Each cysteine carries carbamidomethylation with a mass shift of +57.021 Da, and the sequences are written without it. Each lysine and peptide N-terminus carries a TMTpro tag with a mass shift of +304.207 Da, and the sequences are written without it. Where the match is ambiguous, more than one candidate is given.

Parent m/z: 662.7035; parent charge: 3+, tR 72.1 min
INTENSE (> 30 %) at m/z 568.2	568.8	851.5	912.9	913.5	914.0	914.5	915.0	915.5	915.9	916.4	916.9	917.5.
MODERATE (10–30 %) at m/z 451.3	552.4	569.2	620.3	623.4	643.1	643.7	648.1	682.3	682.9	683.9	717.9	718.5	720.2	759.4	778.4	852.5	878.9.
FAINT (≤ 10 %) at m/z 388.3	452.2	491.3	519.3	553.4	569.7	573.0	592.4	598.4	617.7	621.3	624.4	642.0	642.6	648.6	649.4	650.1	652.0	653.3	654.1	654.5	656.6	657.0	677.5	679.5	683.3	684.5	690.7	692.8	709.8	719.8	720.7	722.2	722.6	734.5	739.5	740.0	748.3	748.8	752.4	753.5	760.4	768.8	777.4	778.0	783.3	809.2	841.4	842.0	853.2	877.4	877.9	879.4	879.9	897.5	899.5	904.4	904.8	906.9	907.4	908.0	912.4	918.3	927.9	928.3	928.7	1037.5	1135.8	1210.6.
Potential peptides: {"WERPFDVEATK": "99%"}
Modifications: only the fixed ones
Formula: C79[13C]14H142N18[15N]4O25
Precursor mass error: +1.0 ppm
Share of listed intensity explained: 24%
Bonds covered: 8 of 10
Marked peaks:
ion	m/z
b6^2	568.2
y5	851.5
y5 isotope	852.5
y3	623.4
y2	552.4
b8^2	682.3
b2	620.3
y1	451.3
b3-17 or b10-18^2	759.4
b9^2	717.9
p-18^3	657.0
y4	752.4
y3 isotope	624.4
y8	1210.6
b2 isotope	621.3
b1	491.3
a2	592.4
y4 isotope	753.5
y2 isotope	553.4
y1 isotope	452.2

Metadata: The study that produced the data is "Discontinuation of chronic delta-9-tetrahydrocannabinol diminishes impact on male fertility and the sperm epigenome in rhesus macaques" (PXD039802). Source organism: Macaca mulatta. Experimental condition: run type: fraction series; material: seminal fluid; mixed conditions: pre-THC, moderate THC, heavy THC and post-discontinuation samples plus pooled reference. Enzyme: trypsin. Acquired on Orbitrap Fusion. Fragment tolerance: 0.5 m/z.